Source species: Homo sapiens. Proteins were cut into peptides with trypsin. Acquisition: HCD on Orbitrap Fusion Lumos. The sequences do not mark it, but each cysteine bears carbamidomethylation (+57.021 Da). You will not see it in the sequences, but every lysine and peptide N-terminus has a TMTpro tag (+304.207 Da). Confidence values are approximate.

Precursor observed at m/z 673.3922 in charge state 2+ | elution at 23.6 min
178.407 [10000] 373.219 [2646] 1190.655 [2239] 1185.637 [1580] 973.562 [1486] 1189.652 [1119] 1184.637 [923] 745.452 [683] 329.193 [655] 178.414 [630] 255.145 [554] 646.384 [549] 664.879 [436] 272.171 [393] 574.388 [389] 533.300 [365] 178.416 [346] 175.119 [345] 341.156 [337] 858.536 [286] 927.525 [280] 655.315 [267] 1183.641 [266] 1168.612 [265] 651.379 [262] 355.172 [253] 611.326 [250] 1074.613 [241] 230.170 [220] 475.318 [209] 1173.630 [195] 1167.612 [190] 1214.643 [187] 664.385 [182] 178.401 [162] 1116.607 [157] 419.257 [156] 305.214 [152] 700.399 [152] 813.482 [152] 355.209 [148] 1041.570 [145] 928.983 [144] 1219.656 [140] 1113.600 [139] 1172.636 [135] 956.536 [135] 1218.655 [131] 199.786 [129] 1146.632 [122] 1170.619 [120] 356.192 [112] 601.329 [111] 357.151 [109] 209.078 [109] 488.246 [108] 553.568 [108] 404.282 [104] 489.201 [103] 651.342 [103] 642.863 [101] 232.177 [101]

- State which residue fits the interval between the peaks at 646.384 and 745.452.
  The spacing of 99.068 matches valine (V), whose residue mass is 99.068.

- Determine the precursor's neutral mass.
  Evaluating 2 × (m/z − 1.00728) gives 1344.770 Da.

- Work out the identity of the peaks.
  {"175.119": "y(1) +R", "272.171": "y(2) +P", "373.219": "y(3) +T", "488.246": "y(4) +D", "601.329": "y(5) +I", "700.399": "y(6) +V", "813.482": "y(7) +L", "927.525": "y(8) +N", "419.257": "b(1) +N", "533.300": "b(2) +N", "646.384": "b(3) +L", "745.452": "b(4) +V", "858.536": "b(5) +I", "973.562": "b(6) +D", "1074.613": "b(7) +T", "255.145": "y(2)-NH3", "355.209": "y(3)-H2O", "356.192": "y(3)-NH3", "956.536": "b(6)-NH3", "664.385": "parent-H2O++", "664.879": "parent-NH3++", "305.214": "tag ion"}

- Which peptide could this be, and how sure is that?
  NNLVIDTPR, probability 99%

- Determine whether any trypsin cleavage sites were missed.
  There are none.